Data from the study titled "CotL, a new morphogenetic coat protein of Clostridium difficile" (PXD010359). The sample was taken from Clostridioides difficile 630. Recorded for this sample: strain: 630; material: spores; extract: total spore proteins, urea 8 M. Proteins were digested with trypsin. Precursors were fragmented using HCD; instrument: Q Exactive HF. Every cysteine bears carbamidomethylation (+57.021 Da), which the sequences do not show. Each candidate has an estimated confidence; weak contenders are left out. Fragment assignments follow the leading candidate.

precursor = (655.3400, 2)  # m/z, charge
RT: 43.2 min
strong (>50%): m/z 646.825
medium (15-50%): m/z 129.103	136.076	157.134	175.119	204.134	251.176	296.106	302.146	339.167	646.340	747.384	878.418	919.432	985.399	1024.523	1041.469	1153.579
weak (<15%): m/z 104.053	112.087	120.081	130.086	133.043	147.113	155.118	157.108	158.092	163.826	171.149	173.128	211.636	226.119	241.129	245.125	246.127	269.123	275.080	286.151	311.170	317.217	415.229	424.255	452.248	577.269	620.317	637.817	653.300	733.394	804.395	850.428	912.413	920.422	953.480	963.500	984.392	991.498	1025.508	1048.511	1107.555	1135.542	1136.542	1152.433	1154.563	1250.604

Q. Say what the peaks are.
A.
y1 +R: 175.119
y6: 620.317
y7 +I: 733.394
y9 +GY: 953.480
y10 +A: 1024.523
y11 +E: 1153.579
b2 +RE: 286.151
b5 +AGY: 577.269
b7 +IG: 747.384
b8 +M: 878.418
b9 +I: 991.498
b10 +G: 1048.511
b11 +S: 1135.542
y1-H2O: 157.108
y1-NH3: 158.092
y2-NH3: 245.125
y3-NH3: 302.146
y4-NH3: 415.229
y11-NH3: 1136.542
b2-NH3: 269.123
a9: 963.500
a11: 1107.555
p-H2O++: 646.340
p-NH3++: 646.825
imm(M): 104.053
imm(R-NH3): 112.087
imm(Y): 136.076

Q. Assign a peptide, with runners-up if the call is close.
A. REAGYIGMIGSR
Assignment confidence: near certain

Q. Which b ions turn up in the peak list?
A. b2, b5, b7, b8, b9, b10 and b11.

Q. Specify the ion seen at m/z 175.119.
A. The peak at m/z 175.119 belongs to y1, i.e. the last residue (R), charge 1+.

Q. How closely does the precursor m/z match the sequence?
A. Using the theoretical m/z of 655.3377, one obtains an error of +3.5 ppm.